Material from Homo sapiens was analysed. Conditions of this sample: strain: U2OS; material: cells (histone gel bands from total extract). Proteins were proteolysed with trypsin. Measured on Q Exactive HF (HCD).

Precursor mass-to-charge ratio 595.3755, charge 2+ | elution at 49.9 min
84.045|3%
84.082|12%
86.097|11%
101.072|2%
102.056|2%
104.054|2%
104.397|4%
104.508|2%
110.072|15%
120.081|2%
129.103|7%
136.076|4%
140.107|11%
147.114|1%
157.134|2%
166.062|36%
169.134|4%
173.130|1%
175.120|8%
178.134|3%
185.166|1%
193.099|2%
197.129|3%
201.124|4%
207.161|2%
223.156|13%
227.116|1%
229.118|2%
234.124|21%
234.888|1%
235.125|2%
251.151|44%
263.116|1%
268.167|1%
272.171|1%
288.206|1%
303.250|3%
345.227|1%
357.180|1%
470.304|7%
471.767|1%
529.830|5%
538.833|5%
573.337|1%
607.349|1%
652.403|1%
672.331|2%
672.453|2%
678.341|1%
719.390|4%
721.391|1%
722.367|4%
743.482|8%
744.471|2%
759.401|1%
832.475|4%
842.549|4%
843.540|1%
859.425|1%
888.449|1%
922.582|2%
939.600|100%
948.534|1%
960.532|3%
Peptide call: IHPVASK(prop)LLR
Match probability: 85%
Modified residues: propionylation on K7
Molecular formula: C55H96N16O13
Precursor error: +1.8 ppm
Explained intensity: 58%
Cleavages seen: 6 of 9
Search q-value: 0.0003
Source protein: Uridine 5'-monophosphate synthase (UMPS, P11172)
Location: 236-245
Taxon: Homo sapiens
Fragment ions: 939.600 [y8+] | 251.151 [b2+] | 110.072 [immonium H] | 223.156 [a2+] | 86.097 [immonium L/I] | 175.120 [y1+] | 743.482 [y6+] | 470.304 [y8++] | 529.830 [y9-H2O++] | 538.833 [y9++] | 169.134 [int. PV-CO] | 842.549 [y7+] | 197.129 [int. PV] | 922.582 [y8-NH3+] | 652.403 [int. PVASK(prop)L] | 288.206 [y2+] | 268.167 [int. PVA]